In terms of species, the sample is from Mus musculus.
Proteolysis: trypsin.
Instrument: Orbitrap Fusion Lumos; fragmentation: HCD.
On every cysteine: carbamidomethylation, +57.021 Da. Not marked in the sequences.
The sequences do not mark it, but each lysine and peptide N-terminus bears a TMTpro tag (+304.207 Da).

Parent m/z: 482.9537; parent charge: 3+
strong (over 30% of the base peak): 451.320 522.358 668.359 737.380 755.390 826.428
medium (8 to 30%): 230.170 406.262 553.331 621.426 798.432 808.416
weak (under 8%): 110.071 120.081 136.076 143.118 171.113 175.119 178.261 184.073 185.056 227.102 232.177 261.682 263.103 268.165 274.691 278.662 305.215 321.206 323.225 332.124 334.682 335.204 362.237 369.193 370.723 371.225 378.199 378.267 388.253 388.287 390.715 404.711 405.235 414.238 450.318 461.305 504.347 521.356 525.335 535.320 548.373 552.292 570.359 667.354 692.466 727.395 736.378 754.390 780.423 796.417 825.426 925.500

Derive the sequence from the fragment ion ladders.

Precursor (3+) at m/z 482.9537: neutral mass 1445.839 Da.

The y-ion series, read from the C-terminus, with a start of 19.018 (water plus a proton):
y1 451.320: +432.302 = K(+304.21)
y2 522.358: +71.038 = A
y3 621.426: +99.068 = V
y4 692.466: +71.040 = A
Going from the last y ion to the whole peptide (MH+): 754.38 = a stretch that the mass alone does not identify

Start at 1.007 (a proton) and follow the b series from the N-terminus:
b1 406.262: +405.255 = T with the terminal +304.21
b2 553.331: +147.069 = F
b3 668.359: +115.028 = D
b4 755.390: +87.031 = S
b5 826.428: +71.038 = A
b6 925.500: +99.072 = V
How far from the last b ion to MH+ minus water? 503.34 = a gap that may be A + K(+304.21) (this step gives no order)

TFDSAVAK, calculated mass 1445.838 Da, is the peptide that was matched.

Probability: 99%
Peak annotations:
- y2, 522.36
- y1, 451.32
- b5, 826.43
- b4-H2O, 737.38
- b4, 755.39
- b3, 668.36
- b1, 406.26
- a5, 798.43
- b2, 553.33
- y3, 621.43
- b5-H2O, 808.42
- imm. F, 120.08
- AV-CO internal, 143.12
- tag ion, 305.22
- a4, 727.40
- AV internal, 171.11
- b2-H2O, 535.32
- y2²⁺, 261.68
- y4, 692.47
- FD internal, 263.10
- y2-H2O, 504.35
- b6, 925.50
- a1, 378.27
- a2, 525.34